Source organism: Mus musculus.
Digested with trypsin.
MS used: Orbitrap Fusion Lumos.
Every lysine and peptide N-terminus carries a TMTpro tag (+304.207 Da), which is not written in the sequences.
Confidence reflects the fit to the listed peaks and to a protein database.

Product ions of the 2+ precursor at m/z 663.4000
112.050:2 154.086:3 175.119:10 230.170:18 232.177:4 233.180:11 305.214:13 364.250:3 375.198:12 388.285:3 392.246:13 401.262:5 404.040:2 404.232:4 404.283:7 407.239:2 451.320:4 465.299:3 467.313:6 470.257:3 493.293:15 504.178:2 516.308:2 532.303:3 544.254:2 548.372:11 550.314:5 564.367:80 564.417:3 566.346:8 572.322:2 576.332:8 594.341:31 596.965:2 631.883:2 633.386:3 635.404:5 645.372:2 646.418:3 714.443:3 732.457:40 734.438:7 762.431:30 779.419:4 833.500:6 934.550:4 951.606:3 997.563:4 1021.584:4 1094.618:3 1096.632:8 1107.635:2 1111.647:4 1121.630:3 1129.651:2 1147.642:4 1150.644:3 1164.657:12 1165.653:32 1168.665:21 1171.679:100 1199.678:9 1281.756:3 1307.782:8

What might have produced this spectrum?
STTPAP(ox)K, probability 90%

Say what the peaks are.
y2 (564.367) | y4 (732.457) | b3 (594.341) | b5 (762.431) | b2 (493.293) | b1 (392.246) | intact tag (305.214) | a3 (566.346) | b3-H2O (576.332) | a5 (734.438) | y5 (833.500) | y3 (635.404) | y1 (451.320) | y6 (934.550) | a2 (465.299) | a1 (364.250) | y4-H2O (714.443)

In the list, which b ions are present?
b1, b2, b3 and b5.

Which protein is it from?
Serine/arginine repetitive matrix protein 2 (Srrm2, Q8BTI8), residues 250 to 256.

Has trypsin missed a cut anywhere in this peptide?
None were missed.